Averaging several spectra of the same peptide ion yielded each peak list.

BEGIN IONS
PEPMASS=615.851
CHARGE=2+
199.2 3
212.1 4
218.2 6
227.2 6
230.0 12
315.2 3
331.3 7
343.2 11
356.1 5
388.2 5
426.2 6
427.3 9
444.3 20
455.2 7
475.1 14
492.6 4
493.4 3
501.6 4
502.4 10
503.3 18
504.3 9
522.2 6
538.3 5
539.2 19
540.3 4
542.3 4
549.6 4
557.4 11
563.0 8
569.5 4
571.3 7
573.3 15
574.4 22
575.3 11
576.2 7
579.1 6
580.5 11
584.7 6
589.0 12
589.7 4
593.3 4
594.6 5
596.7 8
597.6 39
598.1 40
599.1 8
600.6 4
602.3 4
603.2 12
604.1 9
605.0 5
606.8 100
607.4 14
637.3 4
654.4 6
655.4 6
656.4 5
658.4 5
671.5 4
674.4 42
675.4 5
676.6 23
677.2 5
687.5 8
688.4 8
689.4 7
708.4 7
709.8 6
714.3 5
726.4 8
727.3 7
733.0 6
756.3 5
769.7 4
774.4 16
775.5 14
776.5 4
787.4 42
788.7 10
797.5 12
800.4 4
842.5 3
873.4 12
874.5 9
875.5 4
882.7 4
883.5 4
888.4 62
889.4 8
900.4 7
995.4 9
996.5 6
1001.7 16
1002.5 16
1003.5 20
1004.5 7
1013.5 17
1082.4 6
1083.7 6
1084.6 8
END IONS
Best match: DNLTLTEIIAK, probability 0.99
PTMs: none | Chemical formula: C54H95N13O19 | Intensity explained: 40% | Bond coverage: 8 of 10 | Protein's organism: Schizosaccharomyces pombe
Identified fragments:
precursor-H2O++	606.8
y8+	888.4
y7+ or b7+	787.4
y6+	674.4
y4+	444.3
b5-H2O+	539.2
b9+	1013.5
y9+	1001.7
y5+	573.3
b2+	230.0
b5+	557.4
b3+	343.2
y4-NH3+ or b4-NH3+	427.3
y8+ M+1	889.4
b10+	1084.6
y3+	331.3
b8+	900.4
y2+	218.2
b6+	658.4
y6+ M+1	675.4
b2-H2O+	212.1
a3+	315.2

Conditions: This one is from Schizosaccharomyces pombe. MS/MS fragmentation: CID. Fragment m/z values are accurate only to about 0.5.